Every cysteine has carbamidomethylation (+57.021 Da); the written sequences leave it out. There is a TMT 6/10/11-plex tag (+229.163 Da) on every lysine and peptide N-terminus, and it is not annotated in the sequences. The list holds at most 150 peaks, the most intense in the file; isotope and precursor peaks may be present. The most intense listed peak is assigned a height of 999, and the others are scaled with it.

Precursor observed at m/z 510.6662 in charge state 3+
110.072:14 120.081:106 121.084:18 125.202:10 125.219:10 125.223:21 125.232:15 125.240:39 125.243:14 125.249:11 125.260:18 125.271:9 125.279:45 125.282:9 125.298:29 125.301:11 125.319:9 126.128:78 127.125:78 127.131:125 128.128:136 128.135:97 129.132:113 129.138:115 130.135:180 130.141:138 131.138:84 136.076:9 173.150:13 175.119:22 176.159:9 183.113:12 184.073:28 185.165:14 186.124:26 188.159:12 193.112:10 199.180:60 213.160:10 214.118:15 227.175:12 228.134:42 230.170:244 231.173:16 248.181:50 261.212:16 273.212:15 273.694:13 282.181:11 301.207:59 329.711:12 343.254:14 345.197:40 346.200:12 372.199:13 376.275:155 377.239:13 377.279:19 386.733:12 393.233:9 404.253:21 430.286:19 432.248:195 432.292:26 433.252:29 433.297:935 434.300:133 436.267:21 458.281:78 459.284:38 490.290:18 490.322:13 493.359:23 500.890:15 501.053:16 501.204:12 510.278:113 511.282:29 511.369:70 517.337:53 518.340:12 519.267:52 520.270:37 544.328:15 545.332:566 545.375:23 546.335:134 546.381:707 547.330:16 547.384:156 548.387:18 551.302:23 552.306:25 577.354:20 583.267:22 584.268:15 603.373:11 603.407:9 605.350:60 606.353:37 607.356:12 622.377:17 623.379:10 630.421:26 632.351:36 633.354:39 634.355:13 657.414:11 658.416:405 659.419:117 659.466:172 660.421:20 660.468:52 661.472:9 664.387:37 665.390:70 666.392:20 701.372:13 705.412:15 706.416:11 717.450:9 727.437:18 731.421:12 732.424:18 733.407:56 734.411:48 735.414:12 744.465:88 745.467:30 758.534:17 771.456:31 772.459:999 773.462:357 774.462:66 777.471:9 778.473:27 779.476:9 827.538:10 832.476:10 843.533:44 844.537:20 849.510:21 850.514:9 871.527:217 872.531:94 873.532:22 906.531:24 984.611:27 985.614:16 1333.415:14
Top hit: AMLLNVLIGK
ID confidence: very high
Could also be: none
Modifications: only the fixed ones
Chemical formula: C65[13C]8H130N14[15N]2O16S
Monoisotopic mass: 1528.9781 Da
Error: -0.8 ppm
Matched intensity: 78%
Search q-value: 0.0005
Protein match: 2-hydroxyacyl-CoA lyase 2 (ilvbl, A0A8C5AYS9)
Position in protein: 602-611
Protein's organism: Gadus morhua
Observed mass: 1528.977 Da
Order taken from the database: none
Fragment annotation: 772.459: b5 | 433.297: y2 | 546.381: y3 | 545.332: b3 | 658.416: b4 | 773.462: b5 isotope | 230.170: whole tag | 871.527: b6 | 432.248: b2 | 130.135: reporter ion | 659.466: y4 | 547.384: y3 isotope | 376.275: y1 | 130.141: reporter ion | 128.128: reporter ion | 546.335: b3 isotope | 434.300: y2 isotope | 127.131: reporter ion | 659.419: b4 isotope | 129.138: reporter ion | 129.132: reporter ion | 128.135: reporter ion | 872.531: b6 isotope | 744.465: a5 | 131.138: reporter ion | 127.125: reporter ion | 126.128: reporter ion | 774.462: b5 2nd isotope | 199.180: int. LL-CO | 301.207: b1 | 517.337: a3 | 660.468: y4 isotope | 843.533: a6 | 228.134: int. LN | 745.467: a5 isotope | 433.252: b2 isotope | 984.611: b7 | 186.124: int. NV-CO | 630.421: a4 | 873.532: b6 2nd isotope | 404.253: a2 | 844.537: a6 isotope | 660.421: b4 2nd isotope | 377.279: y1 isotope | 548.387: y3 2nd isotope | 758.534: y5 | 231.173: whole tag isotope | 985.614: b7 isotope | 273.212: a1 | 214.118: int. NV | 185.165: int. VL-CO | 273.694: y3^2 | 518.340: a3 isotope | 227.175: int. LL | 213.160: int. VL | 661.472: y4 2nd isotope

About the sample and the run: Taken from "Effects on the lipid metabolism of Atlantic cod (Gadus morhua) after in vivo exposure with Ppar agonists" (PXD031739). Species of origin: Gadus morhua. Recorded for this sample: material: liver. Protease used: trypsin. Fragmentation: HCD; instrument: Q Exactive.